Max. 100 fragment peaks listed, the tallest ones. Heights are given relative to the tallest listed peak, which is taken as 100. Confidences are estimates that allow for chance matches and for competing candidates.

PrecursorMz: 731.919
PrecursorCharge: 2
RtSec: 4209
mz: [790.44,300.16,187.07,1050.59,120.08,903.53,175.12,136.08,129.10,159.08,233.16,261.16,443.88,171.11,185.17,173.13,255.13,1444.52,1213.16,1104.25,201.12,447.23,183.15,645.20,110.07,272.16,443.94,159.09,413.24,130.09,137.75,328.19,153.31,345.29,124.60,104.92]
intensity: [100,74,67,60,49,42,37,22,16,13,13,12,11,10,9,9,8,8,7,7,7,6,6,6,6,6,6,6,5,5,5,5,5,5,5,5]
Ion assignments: 175.12 y1 +R, 790.44 y8, 903.53 y9 +I, 1050.59 y10 +F, 187.07 b2 +DA, 300.16 b3 +L, 413.24 b4 +I, 328.19 y3-NH3, 159.08 a2, 272.16 a3, 171.11 GI internal, 173.13 IS-CO internal, 201.12 IS internal, 233.16 IF-CO internal, 261.16 IF internal, 120.08 Imm-F
Peptide candidates:
#1 DALIFISSTGIAVR: 0.90
Formula: C66H111N17O20 | Calculated mass: 1461.8191 Da | Backbone bonds with an ion: 6 of 13 | From protein: Cobalamin biosynthesis protein CbiG (cbiG, S6A829) | Order not shown by the fragments: D1-A2, S7-V13

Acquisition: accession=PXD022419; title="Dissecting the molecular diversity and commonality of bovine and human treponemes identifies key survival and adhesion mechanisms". Experimental condition: material: cell pellet. The digestion used trypsin. Run on Q Exactive.